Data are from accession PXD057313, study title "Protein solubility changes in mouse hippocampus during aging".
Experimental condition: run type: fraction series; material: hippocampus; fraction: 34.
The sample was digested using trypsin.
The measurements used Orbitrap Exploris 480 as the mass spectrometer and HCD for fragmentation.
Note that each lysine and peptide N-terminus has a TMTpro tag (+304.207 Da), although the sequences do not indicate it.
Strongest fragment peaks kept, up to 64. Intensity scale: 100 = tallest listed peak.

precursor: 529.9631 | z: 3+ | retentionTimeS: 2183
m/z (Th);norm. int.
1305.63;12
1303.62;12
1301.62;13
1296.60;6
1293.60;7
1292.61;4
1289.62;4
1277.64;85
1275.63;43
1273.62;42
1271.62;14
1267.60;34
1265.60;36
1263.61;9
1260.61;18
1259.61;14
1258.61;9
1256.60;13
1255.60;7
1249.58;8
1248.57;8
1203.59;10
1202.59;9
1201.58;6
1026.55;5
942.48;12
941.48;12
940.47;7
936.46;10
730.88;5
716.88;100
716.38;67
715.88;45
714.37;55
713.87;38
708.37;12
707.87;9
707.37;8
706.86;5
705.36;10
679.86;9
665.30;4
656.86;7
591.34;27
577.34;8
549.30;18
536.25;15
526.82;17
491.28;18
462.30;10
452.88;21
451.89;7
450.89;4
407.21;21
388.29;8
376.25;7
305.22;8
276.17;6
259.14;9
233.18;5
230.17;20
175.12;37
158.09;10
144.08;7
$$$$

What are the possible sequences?
ADKEEMTR (99%)

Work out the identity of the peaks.
175.12	y1
276.17	y2
407.21	y3
536.25	y4
665.30	y5
549.30	y6++
376.25	b1
491.28	b2
462.30	b3++
526.82	b4++
591.34	b5++
656.86	b6++
158.09	y1-NH3
259.14	y2-NH3
305.22	intact tag

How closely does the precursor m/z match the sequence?
The error is +5.7 ppm, given a calculated m/z of 529.9601.